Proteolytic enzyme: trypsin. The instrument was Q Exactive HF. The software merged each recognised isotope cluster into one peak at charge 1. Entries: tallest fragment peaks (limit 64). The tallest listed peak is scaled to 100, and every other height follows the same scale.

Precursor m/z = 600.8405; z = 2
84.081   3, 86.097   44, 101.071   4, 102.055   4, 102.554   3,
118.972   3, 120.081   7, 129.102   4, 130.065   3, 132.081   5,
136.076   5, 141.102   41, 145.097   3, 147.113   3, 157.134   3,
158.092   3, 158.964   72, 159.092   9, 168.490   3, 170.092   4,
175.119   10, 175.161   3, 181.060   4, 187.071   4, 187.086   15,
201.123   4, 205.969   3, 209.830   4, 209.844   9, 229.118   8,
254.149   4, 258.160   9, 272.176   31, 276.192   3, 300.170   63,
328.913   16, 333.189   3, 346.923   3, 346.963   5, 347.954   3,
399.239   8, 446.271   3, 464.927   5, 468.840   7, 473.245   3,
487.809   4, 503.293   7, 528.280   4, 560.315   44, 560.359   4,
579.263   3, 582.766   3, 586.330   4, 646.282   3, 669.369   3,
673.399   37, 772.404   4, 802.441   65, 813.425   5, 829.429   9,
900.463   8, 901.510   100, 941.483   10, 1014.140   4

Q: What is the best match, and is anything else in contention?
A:
#1 LWVELGGLSAR (99%)

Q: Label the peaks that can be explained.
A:
m/z 86.097: imm. L/I
m/z 102.055: imm. E
m/z 158.092: y1-17
m/z 159.092: imm. W
m/z 175.119: y1
m/z 201.123: int LS
m/z 229.118: int VE
m/z 272.176: a2
m/z 300.170: b2
m/z 333.189: y3
m/z 399.239: b3
m/z 446.271: y4
m/z 503.293: y5
m/z 528.280: b4
m/z 560.315: y6
m/z 673.399: y7
m/z 802.441: y8
m/z 901.510: y9

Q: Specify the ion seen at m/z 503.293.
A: The signal at m/z 503.293 corresponds to y5, namely the last 5 residues (GLSAR), charge 1+.

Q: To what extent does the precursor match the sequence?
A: The mass error is +0.2 ppm, as the calculated m/z is 600.8404.

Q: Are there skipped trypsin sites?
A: Zero.